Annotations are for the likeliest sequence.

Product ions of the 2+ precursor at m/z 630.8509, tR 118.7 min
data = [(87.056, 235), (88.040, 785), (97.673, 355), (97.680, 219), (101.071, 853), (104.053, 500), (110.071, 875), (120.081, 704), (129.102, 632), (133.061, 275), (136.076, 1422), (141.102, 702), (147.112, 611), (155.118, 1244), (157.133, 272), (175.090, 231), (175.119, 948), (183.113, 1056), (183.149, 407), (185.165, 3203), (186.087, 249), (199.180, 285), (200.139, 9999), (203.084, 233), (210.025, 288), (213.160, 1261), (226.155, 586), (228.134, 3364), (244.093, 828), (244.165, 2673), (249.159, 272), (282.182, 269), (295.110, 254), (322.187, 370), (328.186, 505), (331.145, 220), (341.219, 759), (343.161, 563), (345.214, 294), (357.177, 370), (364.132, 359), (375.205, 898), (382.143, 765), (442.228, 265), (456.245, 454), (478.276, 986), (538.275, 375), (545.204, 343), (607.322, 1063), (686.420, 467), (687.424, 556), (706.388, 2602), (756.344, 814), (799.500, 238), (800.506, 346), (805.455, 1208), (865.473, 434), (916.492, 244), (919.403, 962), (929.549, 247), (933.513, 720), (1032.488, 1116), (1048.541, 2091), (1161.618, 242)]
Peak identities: 175.12: y1; 322.19: y2; 478.28: y4; 607.32: y5; 706.39: y6; 805.46: y7; 933.51: y8; 1048.54: y9; 1161.62: y10; 213.16: b2; 328.19: b3; 456.25: b4; 916.49: y8-17; 185.17: a2; 343.16: DQV internal; 357.18: LDQ internal; 442.23: DQVV internal; 88.04: imm(D); 101.07: imm(Q); 120.08: imm(F)
Suggested sequence: VLDQVVEGVFR
Probability correct: 99%
Modified residues: none; Molecular formula: C57H93N15O17; Theoretical neutral mass: 1259.6874 Da; Bonds covered: 9 of 10; Protein match: Uncharacterized protein (LtaPh_3662100, A0A640KXH3); Protein positions: 177-187; Protein's organism: Leishmania tarentolae
Another precursor seems to contribute: NILYSMYMPK (2+, m/z 630.31): 147.11: y1; 228.13: b2; 244.17: y2; 341.22: b3; 375.21: y3; 756.34: y6; 919.40: y7; 1032.49: y8

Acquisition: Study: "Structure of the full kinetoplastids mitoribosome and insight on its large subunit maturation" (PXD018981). Species in the dataset: Leishmania tarentolae and Trypanosoma cruzi cruzi. Proteolysis: trypsin. How were the spectra acquired? On Q Exactive, using HCD.